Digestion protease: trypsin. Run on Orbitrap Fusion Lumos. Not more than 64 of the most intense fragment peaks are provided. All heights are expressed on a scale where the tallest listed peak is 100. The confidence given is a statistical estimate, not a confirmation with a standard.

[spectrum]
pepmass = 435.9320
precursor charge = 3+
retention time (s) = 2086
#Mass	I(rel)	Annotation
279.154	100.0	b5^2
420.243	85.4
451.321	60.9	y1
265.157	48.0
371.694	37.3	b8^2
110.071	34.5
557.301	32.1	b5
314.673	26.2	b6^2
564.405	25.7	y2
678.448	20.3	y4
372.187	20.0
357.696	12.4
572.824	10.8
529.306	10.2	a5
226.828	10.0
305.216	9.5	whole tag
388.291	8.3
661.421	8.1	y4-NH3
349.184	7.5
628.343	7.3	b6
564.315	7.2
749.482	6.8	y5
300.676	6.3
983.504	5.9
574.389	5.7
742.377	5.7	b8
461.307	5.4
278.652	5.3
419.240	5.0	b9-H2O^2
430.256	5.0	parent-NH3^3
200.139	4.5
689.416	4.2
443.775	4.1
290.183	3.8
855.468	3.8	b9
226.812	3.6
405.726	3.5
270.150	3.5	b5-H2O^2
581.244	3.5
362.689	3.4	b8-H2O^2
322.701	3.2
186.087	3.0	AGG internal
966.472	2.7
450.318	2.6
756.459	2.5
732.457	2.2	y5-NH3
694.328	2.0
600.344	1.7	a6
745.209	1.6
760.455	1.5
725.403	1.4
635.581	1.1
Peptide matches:
#1 VRDVSAGGLK(+304.21) (0.40)
Observed mass: 1304.774 Da